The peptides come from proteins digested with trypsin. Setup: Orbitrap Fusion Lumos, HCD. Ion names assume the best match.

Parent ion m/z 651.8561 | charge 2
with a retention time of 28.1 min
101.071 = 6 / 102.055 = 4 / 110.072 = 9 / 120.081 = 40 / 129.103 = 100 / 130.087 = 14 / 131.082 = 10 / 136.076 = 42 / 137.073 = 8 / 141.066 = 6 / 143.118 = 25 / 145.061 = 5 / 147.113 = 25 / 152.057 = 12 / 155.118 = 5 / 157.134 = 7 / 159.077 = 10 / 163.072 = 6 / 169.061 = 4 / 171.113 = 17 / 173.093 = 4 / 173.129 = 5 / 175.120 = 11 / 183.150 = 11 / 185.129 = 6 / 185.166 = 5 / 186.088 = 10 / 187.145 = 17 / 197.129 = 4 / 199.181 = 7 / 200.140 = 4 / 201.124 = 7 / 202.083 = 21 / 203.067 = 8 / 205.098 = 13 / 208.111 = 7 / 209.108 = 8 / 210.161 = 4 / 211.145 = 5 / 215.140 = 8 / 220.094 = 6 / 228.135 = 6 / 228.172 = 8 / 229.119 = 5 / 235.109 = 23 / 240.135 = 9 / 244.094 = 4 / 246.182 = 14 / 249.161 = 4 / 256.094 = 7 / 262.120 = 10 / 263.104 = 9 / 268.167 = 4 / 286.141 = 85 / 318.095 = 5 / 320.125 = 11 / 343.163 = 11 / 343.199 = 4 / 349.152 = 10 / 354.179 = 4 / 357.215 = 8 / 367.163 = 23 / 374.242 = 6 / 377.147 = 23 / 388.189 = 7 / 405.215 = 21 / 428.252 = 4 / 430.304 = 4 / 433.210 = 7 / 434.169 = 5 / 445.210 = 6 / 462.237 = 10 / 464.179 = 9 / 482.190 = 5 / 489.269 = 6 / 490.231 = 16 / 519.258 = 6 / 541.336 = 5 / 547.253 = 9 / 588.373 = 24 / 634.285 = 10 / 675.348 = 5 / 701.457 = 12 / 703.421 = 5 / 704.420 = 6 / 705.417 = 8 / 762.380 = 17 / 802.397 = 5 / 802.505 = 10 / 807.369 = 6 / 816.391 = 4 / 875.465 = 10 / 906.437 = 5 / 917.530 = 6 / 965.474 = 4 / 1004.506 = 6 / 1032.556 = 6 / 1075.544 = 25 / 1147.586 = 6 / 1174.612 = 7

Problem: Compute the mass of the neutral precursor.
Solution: Using (m/z − 1.00728) × 2, the mass is 1301.698 Da.

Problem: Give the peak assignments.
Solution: y(1)+ at 147.113; y(2)+ at 246.182; y(3)+ at 374.242; y(4)+ at 489.269; y(5)+ at 675.348; y(6)+ at 762.380; y(7)+ at 875.465; y(8)+ at 1004.506; y(9)+ at 1075.544; y(10)+ at 1174.612; b(2)+ at 228.172; b(4)+ at 428.252; b(5)+ at 541.336; y(1)-H2O+ at 129.103; y(1)-NH3+ at 130.087; y(3)-NH3+ at 357.215; b(2)-H2O+ at 210.161; b(2)-NH3+ at 211.145; imm(Q) at 101.071; imm(E) at 102.055

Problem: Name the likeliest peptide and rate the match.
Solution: KVAEISWDQVK (0.99)

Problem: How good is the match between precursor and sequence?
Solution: Error in ppm: -0.2 (calculated m/z 651.8563).

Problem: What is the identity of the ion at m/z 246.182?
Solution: The peak at m/z 246.182 belongs to y(2)+, i.e. the last 2 residues (VK), charge 1+.

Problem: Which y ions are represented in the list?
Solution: y1, y2, y3, y4, y5, y6, y7, y8, y9 and y10.

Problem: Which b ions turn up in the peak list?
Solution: b2, b4 and b5.